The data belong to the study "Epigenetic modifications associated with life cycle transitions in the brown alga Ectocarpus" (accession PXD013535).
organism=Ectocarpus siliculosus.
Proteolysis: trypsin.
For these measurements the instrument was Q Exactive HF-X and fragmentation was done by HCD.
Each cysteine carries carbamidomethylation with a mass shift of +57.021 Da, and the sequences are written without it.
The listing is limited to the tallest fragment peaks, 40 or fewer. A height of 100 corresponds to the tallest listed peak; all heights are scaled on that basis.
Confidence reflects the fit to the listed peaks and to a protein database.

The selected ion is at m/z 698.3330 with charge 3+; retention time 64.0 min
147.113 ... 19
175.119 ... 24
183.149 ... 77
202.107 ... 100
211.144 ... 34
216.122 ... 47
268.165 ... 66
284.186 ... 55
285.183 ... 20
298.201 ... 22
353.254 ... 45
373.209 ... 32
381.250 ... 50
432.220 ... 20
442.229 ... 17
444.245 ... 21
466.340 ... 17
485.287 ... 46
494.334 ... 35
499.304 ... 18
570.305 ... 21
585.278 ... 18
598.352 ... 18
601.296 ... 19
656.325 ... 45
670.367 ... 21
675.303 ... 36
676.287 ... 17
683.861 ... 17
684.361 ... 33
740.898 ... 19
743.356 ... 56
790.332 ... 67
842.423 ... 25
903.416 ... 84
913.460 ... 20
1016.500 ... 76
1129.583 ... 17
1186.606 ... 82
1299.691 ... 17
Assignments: 147.113 (y1), 373.209 (y3), 444.245 (y4), 656.325 (y6), 743.356 (y7), 842.423 (y8), 913.460 (y9), 601.296 (b6)
First choice: GDPFLAYSNSGAAVSPDAPEK, probability 90%
Precursor neutral mass: 2091.977 Da | Order taken from the database: G1-A6, Y7-A12, P16-D17, P19-E20